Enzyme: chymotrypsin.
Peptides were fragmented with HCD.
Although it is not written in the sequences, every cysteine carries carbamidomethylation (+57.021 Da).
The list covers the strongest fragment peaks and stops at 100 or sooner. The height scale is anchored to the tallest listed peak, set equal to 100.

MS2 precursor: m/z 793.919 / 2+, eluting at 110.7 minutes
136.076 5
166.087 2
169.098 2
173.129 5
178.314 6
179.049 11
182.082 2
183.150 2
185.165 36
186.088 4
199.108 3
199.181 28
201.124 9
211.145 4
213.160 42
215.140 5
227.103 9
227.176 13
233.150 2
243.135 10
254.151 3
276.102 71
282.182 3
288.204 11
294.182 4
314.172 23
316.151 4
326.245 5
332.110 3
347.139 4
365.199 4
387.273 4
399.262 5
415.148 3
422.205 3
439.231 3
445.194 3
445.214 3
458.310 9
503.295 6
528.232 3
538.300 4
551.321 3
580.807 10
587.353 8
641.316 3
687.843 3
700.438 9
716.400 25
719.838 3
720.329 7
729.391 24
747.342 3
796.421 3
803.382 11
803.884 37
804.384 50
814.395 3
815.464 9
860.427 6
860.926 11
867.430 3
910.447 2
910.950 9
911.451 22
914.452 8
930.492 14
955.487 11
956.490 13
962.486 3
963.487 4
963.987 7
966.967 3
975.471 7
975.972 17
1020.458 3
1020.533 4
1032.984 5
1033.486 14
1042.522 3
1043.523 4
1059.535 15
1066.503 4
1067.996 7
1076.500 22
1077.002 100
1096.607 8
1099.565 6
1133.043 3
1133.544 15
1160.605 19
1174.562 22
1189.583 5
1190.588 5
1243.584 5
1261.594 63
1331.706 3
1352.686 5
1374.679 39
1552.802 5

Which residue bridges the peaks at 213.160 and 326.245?
Gap 113.085: leucine or isoleucine (L/I), residue mass 113.084.

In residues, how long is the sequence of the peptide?
A total of 14 residues.

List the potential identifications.
LVISDEDDLEAVRL (prob. 0.99)

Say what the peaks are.
a2: 185.165
b2: 213.160
y2: 288.204
int. LEA: 314.172
int. ISD: 316.151
b3: 326.245
int. SDE: 332.110
y3: 387.273
int. ISDE: 445.194
y4: 458.310
y5: 587.353
y12(2+): 687.843
y6: 700.438
y7: 815.464
y8: 930.492
y9: 1059.535
y10: 1174.562
y11-H2O: 1243.584
y11: 1261.594
y12: 1374.679

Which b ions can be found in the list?
b2 and b3.